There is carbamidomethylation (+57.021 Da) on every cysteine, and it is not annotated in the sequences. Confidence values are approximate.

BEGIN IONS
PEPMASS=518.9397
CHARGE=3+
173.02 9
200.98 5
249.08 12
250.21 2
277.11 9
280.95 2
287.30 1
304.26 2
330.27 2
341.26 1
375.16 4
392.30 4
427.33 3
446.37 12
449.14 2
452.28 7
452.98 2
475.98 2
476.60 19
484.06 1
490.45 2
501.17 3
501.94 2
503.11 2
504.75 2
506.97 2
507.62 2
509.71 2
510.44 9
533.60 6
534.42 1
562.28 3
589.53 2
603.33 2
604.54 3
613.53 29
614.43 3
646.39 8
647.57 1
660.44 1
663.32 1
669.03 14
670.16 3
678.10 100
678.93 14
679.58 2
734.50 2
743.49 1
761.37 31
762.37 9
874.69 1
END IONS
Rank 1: SLECIVQLRDHGK, almost certain
Modified residues: only the fixed ones
Elemental formula: C65H111N21O21S
Error: -0.7 ppm
Backbone bonds with an ion: 5 of 12
Species: Mus musculus
Neutral mass: 1553.797 Da
Order not fixed by the main ion series: S1-L2, Q7-K13
Peaks accounted for:
427.33 y7++
476.60 y8++
533.60 y9++
613.53 y10++
678.10 y11++
200.98 b2
330.27 b3
669.03 y11-H2O++
446.37 y11-H2O+++
173.02 a2

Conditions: Source species: Mus musculus. Conditions of this sample: strain: Neuro2A; material: cells; extract: FLAG immunoprecipitate. Protease: trypsin. MS instrument: LTQ Orbitrap. Fragment m/z values are accurate only to about 0.5.